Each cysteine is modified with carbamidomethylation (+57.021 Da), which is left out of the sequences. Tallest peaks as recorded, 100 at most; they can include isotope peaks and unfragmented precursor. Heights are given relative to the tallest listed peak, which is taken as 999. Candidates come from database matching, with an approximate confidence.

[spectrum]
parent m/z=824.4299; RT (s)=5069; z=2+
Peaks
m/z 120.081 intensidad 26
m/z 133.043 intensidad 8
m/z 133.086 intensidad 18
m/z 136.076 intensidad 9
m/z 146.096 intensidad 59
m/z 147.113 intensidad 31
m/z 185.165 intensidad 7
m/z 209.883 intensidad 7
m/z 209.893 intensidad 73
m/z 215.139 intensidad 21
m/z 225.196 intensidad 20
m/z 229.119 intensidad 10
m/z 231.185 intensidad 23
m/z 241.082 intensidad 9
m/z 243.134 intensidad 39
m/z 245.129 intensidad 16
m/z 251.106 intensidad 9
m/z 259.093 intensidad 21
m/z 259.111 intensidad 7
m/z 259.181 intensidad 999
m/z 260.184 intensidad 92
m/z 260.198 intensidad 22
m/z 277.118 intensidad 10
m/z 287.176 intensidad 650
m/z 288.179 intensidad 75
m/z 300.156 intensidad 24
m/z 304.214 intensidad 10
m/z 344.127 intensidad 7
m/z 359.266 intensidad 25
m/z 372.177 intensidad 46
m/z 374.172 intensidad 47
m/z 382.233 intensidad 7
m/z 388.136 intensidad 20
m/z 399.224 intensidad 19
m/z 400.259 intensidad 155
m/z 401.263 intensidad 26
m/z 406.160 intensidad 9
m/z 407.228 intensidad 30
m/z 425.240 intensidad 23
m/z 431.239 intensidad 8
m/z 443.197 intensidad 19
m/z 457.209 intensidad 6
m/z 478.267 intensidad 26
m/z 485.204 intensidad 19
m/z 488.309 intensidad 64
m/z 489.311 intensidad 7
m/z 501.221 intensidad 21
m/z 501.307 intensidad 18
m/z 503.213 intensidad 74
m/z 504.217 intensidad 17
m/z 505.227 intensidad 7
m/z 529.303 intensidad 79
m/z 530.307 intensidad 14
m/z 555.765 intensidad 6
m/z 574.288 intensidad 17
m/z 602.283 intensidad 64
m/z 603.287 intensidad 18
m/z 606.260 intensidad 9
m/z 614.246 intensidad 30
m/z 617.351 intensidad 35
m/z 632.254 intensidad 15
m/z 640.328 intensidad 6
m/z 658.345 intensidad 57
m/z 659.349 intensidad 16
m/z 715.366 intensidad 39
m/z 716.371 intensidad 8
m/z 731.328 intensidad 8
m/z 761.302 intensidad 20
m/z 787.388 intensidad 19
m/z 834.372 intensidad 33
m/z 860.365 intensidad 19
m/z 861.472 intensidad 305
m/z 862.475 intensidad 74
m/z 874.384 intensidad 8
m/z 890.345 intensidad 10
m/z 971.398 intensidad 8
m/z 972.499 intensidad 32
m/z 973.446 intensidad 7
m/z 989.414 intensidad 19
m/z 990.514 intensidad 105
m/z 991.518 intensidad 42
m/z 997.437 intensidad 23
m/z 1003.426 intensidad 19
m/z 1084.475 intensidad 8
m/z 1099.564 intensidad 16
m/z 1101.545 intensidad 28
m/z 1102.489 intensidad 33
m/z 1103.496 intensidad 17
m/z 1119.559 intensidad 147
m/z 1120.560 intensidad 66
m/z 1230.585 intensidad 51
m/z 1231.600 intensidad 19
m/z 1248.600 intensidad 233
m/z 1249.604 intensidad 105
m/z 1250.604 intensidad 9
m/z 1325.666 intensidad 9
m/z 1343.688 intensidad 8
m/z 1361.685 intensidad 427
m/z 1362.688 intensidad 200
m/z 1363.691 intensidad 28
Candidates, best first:
1) [Delta:H(2)C(2)]-FLLEEEPFEEVLK, 0.85
2) none of these, 0.15
Precursor mass error: +0.5 ppm | Share of listed intensity explained: 87% | Backbone bonds with an ion: 10 of 12 | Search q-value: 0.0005 | Protein's organism: Synechocystis sp. | Measured neutral mass: 1646.845 Da
Assigned peaks: 120.081 imm(F), 146.096 a1, 147.113 y1, 215.139 LE-CO internal, 229.119 EV internal, 241.082 EE-H2O internal, 243.134 LE internal, 245.129 PF internal, 259.093 EE internal, 259.181 a2, 260.184 a2 13C, 260.198 y2, 277.118 FE internal, 287.176 b2, 288.179 b2 13C, 359.266 y3, 372.177 LEE internal, 374.172 EPF internal, 388.136 EEE internal, 400.259 b3, 401.263 b3 13C, 406.160 FEE internal, 431.239 y7++, 488.309 y4, 489.311 y4 13C, 501.221 LEEE internal, 501.307 a4, 503.213 EEPF internal, 504.217 EEPF internal 13C, 505.227 FEEV internal, 529.303 b4, 530.307 b4 13C, 602.283 PFEEV internal, 603.287 PFEEV internal 13C, 617.351 y5, 640.328 b5-H2O, 658.345 b5, 659.349 b5 13C, 715.366 PFEEVL internal, 716.371 PFEEVL internal 13C, 787.388 b6, 861.472 y7, 862.475 y7 13C, 972.499 y8-H2O, 990.514 y8, 991.518 y8 13C, 1101.545 y9-H2O, 1119.559 y9, 1120.560 y9 13C, 1230.585 y10-H2O, 1248.600 y10, 1249.604 y10 13C, 1250.604 y10 13C2, 1361.685 y11, 1362.688 y11 13C, 1363.691 y11 13C2

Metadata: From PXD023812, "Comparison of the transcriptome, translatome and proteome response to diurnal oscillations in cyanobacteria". The sample was sourced from Synechocystis sp. PCC 6803 substr. GT-I. Sample conditions: strain: PCC 6803 substrain GT-I; material: cells; medium: BG-11; setting: turbidostat photobioreactor, artificial day-night light regime, 7% CO2. For digestion, trypsin was used. The peptide ions were fragmented by HCD; the mass spectrometer was Q Exactive HF.